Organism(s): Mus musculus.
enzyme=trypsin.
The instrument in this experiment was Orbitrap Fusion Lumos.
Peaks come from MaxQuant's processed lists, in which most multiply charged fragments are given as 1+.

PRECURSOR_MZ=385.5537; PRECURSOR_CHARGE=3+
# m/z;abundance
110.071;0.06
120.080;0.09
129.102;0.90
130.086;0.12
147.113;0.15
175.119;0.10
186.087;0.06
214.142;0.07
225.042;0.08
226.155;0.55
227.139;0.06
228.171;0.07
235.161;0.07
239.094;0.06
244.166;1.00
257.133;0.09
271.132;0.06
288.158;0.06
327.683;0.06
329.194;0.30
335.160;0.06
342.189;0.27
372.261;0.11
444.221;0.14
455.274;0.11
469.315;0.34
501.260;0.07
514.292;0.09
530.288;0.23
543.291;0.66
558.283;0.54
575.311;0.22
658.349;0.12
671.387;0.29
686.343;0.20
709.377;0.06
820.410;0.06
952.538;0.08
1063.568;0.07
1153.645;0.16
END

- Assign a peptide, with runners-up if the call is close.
  * GQRLCQPKPK (prob. 0.99)

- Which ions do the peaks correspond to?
  147.113: y1; 244.166: y2; 372.261: y3; 469.315: y4; 235.161: y4(2+); 186.087: b2; 342.189: b3; 455.274: b4; 558.283: b5; 686.343: b6; 129.102: y1-H2O; 130.086: y1-NH3; 226.155: y2-H2O; 227.139: y2-NH3; 952.538: y8-NH3; 271.132: b5-NH3(2+); 335.160: b6-NH3(2+); 530.288: a5; 658.349: a6; 501.260: internal-QRLC

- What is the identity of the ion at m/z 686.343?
  The peak at m/z 686.343 is the ion b6, which here means the first 6 residues (GQRLCQ), charge 1+.

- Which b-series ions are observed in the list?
  b2, b3, b4, b5 and b6.